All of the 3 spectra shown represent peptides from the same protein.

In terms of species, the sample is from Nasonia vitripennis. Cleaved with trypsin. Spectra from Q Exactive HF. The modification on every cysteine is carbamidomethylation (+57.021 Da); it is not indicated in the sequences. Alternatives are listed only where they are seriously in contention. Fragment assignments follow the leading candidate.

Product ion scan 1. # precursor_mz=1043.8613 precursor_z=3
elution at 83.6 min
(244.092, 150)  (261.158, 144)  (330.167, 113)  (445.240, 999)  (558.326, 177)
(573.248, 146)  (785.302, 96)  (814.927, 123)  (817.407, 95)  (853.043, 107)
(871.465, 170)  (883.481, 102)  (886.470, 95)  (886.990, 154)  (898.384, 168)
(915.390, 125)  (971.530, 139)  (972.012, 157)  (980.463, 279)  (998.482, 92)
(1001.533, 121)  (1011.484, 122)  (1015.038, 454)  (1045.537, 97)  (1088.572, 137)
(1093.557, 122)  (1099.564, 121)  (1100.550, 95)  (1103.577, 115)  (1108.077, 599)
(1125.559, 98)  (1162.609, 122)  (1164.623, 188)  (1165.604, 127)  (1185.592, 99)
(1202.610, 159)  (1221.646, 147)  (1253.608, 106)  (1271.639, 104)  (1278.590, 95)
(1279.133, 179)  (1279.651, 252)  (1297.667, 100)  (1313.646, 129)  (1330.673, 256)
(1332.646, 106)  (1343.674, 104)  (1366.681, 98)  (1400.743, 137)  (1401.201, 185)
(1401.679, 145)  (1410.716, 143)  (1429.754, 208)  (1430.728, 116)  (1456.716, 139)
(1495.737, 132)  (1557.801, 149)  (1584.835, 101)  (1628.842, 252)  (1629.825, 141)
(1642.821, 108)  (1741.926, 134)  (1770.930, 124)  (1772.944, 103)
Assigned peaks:
y(2) +NK	261.16
y(4) +PS	445.24
y(5) +L	558.33
y(9)	1001.53
y(10) +S	1088.57
y(11) +N	1202.61
y(12) +Q	1330.67
y(13) +V	1429.75
y(14) +Q	1557.80
y(15) +A	1628.84
y(15)^2+	814.93
y(16) +L	1741.93
y(16)^2+	871.47
y(18)^2+ +SI	971.53
y(19)^2+ +S	1015.04
y(20)^2+ +W	1108.08
y(21)^2+ +L	1164.62
y(22)^2+ +N	1221.65
y(24)^2+ +ED	1343.67
b(3) +SLE	330.17
b(5) +NE	573.25
y(11)-NH3	1185.59
y(12)-NH3	1313.65
y(20)-NH3^2+	1099.56
y(26)-NH3^2+	1456.72
b(7)-NH3	785.30
b(8)-NH3	898.38
int EN	244.09
Matches:
1) SLENEDNLWSSILAQVQNSSNNKLPSNK, high, 90%

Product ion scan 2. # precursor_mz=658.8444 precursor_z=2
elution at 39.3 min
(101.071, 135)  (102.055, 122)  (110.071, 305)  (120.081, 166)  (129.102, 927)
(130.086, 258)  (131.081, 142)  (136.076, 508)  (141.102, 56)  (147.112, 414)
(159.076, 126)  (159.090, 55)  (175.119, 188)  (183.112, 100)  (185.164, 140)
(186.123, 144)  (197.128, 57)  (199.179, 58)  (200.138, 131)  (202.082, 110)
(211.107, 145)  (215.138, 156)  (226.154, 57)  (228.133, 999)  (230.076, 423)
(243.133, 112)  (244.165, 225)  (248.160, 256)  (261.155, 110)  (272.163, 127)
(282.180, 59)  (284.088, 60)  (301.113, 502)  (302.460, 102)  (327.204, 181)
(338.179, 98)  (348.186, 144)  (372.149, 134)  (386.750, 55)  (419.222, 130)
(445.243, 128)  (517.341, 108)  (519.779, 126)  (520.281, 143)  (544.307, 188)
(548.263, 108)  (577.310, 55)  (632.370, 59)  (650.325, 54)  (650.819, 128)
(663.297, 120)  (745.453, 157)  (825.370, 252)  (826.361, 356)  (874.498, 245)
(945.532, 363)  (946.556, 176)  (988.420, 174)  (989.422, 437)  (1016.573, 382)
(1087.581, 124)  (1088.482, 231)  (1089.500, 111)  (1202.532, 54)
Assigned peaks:
y(1) +K	147.11
y(2) +T	248.16
y(4) +RI	517.34
y(5) +D	632.37
y(6) +L	745.45
y(7) +E	874.50
y(8) +A	945.53
y(9) +A	1016.57
y(10)^2+ +A	544.31
b(2) +ND	230.08
b(3) +A	301.11
b(4) +A	372.15
y(1)-H2O	129.10
y(1)-NH3	130.09
b(3)-NH3	284.09
a(2)	202.08
parent-NH3^2+	650.33
imm. E	102.06
Matches:
1) NDAAAELDRITK, very high, 99%

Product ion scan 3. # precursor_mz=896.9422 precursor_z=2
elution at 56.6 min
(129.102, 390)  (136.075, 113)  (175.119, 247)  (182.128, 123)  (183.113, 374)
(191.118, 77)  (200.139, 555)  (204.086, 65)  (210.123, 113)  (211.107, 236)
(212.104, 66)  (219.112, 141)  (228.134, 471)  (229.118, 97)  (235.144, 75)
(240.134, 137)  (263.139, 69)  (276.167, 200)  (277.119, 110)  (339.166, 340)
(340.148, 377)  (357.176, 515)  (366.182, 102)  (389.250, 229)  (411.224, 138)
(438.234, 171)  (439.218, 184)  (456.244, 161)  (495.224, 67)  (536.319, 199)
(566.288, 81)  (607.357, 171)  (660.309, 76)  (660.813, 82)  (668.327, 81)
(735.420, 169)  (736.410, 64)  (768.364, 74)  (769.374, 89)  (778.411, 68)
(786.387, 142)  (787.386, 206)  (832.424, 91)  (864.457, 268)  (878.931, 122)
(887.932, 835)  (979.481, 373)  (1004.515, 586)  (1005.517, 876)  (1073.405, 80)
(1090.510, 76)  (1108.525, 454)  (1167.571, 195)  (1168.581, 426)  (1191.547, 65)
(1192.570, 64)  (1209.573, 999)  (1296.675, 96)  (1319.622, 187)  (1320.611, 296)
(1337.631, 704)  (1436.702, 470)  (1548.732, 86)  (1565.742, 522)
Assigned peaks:
y(1) +R	175.12
y(2) +T	276.17
y(3) +L	389.25
y(4) +F	536.32
y(5) +A	607.36
y(6) +Q	735.42
y(7) +E	864.46
y(8) +D	979.48
y(9) +E	1108.53
y(10) +T	1209.57
y(11) +Q	1337.63
y(12) +V	1436.70
y(13) +E	1565.74
b(2) +QV	228.13
b(3) +E	357.18
b(4) +V	456.24
y(9)-H2O	1090.51
y(11)-H2O	1319.62
y(11)-NH3	1320.61
y(11)-H2O^2+	660.31
b(2)-H2O	210.12
b(2)-NH3	211.11
b(3)-H2O	339.17
b(3)-NH3	340.15
b(4)-H2O	438.23
b(4)-NH3	439.22
b(5)-H2O	566.29
b(6)-NH3	668.33
a(2)	200.14
parent-H2O^2+	887.93
int VE	229.12
y(11)-H2O^2+ isotope	660.81
Matches:
1) QVEVQTEDEQAFLTR, very high, 99%
Probable co-eluting peptide: AFFEKYPEAGAGAIYR/2 at m/z 895.45, with b(2) 219.11, b(3) 366.18, b(4) 495.22, y(10) 1004.52, y(11) 1167.57

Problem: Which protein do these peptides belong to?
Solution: Dynein light intermediate chain (100122511, A0A7M7G874).

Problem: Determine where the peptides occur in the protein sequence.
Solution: SLENEDNLWSSILAQVQNSSNNKLPSNK (23-50), QVEVQTEDEQAFLTR (352-366), NDAAAELDRITK (460-471).

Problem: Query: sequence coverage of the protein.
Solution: 11% of the sequence (55 out of 486 residues).